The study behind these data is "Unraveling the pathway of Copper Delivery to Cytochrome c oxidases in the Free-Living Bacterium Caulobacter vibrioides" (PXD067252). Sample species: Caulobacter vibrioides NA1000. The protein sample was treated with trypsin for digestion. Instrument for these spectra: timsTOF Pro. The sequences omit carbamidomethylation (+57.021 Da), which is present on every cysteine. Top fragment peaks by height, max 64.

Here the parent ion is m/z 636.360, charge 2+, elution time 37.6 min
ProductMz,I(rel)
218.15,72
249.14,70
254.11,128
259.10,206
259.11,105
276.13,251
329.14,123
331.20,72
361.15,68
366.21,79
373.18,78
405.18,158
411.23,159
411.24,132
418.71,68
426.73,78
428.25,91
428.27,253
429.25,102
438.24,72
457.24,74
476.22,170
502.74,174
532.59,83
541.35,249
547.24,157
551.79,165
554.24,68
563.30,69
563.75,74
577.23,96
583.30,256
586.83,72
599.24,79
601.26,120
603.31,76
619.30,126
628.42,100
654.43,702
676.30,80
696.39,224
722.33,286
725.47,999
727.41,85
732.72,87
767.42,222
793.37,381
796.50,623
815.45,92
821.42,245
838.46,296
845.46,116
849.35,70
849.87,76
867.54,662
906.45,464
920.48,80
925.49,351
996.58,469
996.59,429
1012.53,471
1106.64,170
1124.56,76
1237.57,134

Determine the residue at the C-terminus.
Arginine, written R.

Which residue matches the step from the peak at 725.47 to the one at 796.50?
The peaks are 71.03 apart, matching alanine (A) with residue mass 71.04.

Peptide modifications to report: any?
No modifications to list.

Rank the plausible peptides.
FQEAAALLPGVR
Match probability: 99%

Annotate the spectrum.
331.20 y3
428.27 y4
541.35 y5
654.43 y6
725.47 y7
796.50 y8
867.54 y9
996.59 y10
276.13 b2
405.18 b3
476.22 b4
547.24 b5
411.24 y4-NH3
1106.64 y11-H2O
259.11 b2-NH3
601.26 b6-NH3

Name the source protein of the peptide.
Alanine racemase (alr, Q9A7Q9), residues 183 to 194.